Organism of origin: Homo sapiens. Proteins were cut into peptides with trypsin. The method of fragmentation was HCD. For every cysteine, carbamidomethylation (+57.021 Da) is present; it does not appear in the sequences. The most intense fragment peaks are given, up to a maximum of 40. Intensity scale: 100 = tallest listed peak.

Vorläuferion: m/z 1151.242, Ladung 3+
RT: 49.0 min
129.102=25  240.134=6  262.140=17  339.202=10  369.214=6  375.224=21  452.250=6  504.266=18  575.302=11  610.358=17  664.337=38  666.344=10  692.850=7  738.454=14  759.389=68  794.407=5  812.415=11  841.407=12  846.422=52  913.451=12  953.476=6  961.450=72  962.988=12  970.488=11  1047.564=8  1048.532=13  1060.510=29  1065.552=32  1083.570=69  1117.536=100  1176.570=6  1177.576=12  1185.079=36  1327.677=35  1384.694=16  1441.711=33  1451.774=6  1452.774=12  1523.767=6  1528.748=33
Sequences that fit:
* ESEKPLQTGLPTGLTENQSGGPLGVDSPSAELDK, probability 99%
Chemical formula: C146H239N39O57
Residues the ladder does not order: E1-Q7, P11-L14, T15-Q18, P22-L23, P28-S29, D33-K34
Identified fragments:
262.140,y2
375.224,y3
504.266,y4
575.302,y5
759.389,y7
846.422,y8
961.450,y9
1060.510,y10
1117.536,y11
1327.677,y13
664.337,y13++
1384.694,y14
692.850,y14++
1441.711,y15
1528.748,y16
1185.079,y24++
812.415,b7
913.451,b8
970.488,b9
1083.570,b10
1451.774,b14
129.102,y1-H2O
1176.570,y24-NH3++
666.344,b6-H2O
794.407,b7-H2O
1065.552,b10-H2O
339.202,int PLQ
369.214,int TGLP
610.358,int PLQTGL